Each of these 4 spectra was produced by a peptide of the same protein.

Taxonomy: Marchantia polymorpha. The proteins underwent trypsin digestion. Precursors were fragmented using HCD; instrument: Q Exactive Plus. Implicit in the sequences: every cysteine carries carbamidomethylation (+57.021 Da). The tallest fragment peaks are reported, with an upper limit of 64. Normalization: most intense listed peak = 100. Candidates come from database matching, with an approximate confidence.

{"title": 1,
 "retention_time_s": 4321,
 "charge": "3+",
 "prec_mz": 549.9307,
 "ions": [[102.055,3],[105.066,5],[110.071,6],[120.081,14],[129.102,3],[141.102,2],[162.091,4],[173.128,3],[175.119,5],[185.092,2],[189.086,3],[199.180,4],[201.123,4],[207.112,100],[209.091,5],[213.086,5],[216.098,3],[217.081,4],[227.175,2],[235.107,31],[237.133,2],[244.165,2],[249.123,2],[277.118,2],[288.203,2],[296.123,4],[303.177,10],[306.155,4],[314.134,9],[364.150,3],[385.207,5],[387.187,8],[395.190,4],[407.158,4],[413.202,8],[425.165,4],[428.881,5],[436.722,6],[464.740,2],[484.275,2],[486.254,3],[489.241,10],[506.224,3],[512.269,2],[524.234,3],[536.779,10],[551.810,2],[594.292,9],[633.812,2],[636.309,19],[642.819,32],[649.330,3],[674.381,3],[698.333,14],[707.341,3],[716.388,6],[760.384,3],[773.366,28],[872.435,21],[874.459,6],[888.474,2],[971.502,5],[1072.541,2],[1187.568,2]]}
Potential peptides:
1) SFEPDTVVHFGEQR	confident
Identified fragments: 207.112 [a2] | 642.819 [y11++] | 235.107 [b2] | 773.366 [y6] | 872.435 [y7] | 636.309 [y5] | 698.333 [y12-H2O++] | 120.081 [F immonium] | 303.177 [y2] | 536.779 [y9++] | 489.241 [y4] | 314.134 [int PDT] | 594.292 [y10++] | 387.187 [y6++] | 413.202 [int PDTV] | 436.722 [y7++] | 110.071 [H immonium] | 213.086 [int PD] | 175.119 [y1] | 971.502 [y8] | 428.881 [y11+++] | 201.123 [int TV] | 296.123 [int PDT-H2O] | 217.081 [int DT] | 102.055 [E immonium] | 189.086 [int DT-CO] | 364.150 [b3] | 486.254 [y8++] | 707.341 [y12++] | 649.330 [int PDTVVH] | 173.128 [int TV-CO] | 633.812 [y11-H2O++] | 512.269 [int PDTVV] | 185.092 [int PD-CO] | 1187.568 [y10] | 277.118 [int FE] | 249.123 [int FE-CO] | 237.133 [int VH]

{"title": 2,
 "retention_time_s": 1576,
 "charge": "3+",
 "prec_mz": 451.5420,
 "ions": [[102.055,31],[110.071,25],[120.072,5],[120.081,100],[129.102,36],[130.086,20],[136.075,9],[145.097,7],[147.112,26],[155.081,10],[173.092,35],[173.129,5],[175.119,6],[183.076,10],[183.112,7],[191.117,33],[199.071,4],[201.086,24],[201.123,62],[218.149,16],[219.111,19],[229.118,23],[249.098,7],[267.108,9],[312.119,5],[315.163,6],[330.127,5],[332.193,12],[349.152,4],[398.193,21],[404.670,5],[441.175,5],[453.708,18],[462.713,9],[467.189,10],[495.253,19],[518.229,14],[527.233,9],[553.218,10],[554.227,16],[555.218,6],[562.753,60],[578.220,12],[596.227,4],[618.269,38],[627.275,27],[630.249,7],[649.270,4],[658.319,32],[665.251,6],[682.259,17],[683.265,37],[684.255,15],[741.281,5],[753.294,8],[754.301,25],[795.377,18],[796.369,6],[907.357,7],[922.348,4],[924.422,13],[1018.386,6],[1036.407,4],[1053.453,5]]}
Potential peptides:
1) VEAEEHYYNAK	confident
Identified fragments: 201.123 [a2] | 562.753 [y9++] | 618.269 [y10-H2O++] | 129.102 [y1-H2O] | 173.092 [int EA-CO] | 658.319 [y5] | 102.055 [E immonium] | 627.275 [y10++] | 147.112 [y1] | 110.071 [H immonium] | 201.086 [int EA] | 229.118 [b2] | 398.193 [y6++] | 130.086 [y1-NH3] | 495.253 [y4] | 795.377 [y6] | 453.708 [y7-H2O++] | 218.149 [y2] | 518.229 [y8-H2O++] | 924.422 [y7] | 332.193 [y3] | 183.076 [int EA-H2O] | 467.189 [int AEEH] | 267.108 [int EH] | 527.233 [y8++] | 462.713 [y7++] | 136.075 [Y immonium] | 249.098 [int EH-H2O] | 315.163 [y3-NH3] | 312.119 [int EAE-H2O] | 330.127 [int EAE] | 1053.453 [y8] | 441.175 [int YYN] | 349.152 [int YNA]

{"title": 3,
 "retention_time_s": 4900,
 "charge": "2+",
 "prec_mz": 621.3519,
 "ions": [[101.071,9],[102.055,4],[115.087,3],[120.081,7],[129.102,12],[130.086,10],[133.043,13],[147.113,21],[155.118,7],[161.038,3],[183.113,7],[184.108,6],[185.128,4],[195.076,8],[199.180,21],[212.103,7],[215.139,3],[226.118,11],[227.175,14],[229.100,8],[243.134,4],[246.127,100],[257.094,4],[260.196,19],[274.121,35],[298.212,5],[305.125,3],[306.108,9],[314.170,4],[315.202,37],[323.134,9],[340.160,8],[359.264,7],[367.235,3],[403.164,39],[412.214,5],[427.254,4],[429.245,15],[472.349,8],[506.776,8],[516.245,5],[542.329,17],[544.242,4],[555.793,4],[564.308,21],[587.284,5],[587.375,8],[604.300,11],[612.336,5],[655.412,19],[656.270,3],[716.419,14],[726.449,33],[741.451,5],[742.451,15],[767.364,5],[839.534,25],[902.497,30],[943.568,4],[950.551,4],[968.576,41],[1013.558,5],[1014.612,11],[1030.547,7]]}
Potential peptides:
1) CLELAILNPAK	confident
Identified fragments: 246.127 [a2] | 968.576 [y9] | 403.164 [b3] | 315.202 [y3] | 274.121 [b2] | 726.449 [y7] | 839.534 [y8] | 147.113 [y1] | 199.180 [int IL-CO] | 655.412 [y6] | 542.329 [y5] | 429.245 [y4] | 227.175 [int IL] | 133.043 [a1] | 129.102 [y1-H2O] | 130.086 [y1-NH3] | 212.103 [int NP] | 184.108 [int NP-CO] | 412.214 [y4-NH3] | 516.245 [b4] | 587.284 [b5] | 298.212 [int LAI] | 185.128 [int LA] | 243.134 [int LE] | 427.254 [int LELA] | 314.170 [int ELA] | 102.055 [E immonium] | 215.139 [int LE-CO]

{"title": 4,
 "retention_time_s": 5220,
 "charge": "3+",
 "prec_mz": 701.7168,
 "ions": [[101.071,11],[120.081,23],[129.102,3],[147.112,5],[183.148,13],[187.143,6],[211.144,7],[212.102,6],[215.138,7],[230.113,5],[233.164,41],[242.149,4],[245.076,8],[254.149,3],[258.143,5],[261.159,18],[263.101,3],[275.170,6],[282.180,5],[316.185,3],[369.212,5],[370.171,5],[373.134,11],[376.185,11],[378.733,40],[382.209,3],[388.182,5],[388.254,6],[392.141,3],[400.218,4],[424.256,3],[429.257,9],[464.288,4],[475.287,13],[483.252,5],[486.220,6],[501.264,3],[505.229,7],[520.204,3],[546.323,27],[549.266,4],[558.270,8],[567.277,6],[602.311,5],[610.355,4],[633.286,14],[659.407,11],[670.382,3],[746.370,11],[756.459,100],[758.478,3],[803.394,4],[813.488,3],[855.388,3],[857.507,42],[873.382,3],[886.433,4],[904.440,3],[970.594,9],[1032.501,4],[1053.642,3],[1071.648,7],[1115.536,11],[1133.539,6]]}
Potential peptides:
1) LFDEQLGTQTLTPIASLQK	confident
Identified fragments: 756.459 [y7] | 857.507 [y8] | 233.164 [a2] | 378.733 [y7++] | 546.323 [y5] | 120.081 [F immonium] | 261.159 [b2] | 633.286 [b5] | 183.148 [int PI-CO] | 475.287 [y4] | 746.370 [b6] | 373.134 [int DEQ] | 1115.536 [b10-H2O] | 659.407 [y6] | 376.185 [b3] | 101.071 [Q immonium] | 970.594 [y9] | 429.257 [y8++] | 245.076 [int DE] | 211.144 [int PI] | 215.138 [int TL] | 505.229 [b4] | 275.170 [y2] | 212.102 [int TQ-H2O] | 187.143 [int TL-CO] | 1133.539 [b10] | 388.254 [y3] | 486.220 [int DEQL] | 147.112 [y1] | 282.180 [int PIA] | 258.143 [y2-NH3] | 369.212 [int PIAS] | 388.182 [int GTQT] | 230.113 [int TQ] | 610.355 [int PIASLQ] | 400.218 [int QLGT] | 886.433 [b8-H2O] | 803.394 [b7] | 1032.501 [b9] | 242.149 [int QL] | 129.102 [y1-H2O] | 904.440 [b8] | 263.101 [int FD] | 392.141 [int FDE] | 520.204 [int FDEQ] | 316.185 [int TLT] | 670.382 [y13-H2O++]

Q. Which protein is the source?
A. NAD-dependent epimerase/dehydratase domain-containing protein (AXG93_1757s1090, A0A176WNV3).

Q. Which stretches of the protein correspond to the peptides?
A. LFDEQLGTQTLTPIASLQK (132-150), SFEPDTVVHFGEQR (182-195), CLELAILNPAK (368-378), VEAEEHYYNAK (422-432).

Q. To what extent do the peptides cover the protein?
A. Residue count: 55 covered of 491 total (11%).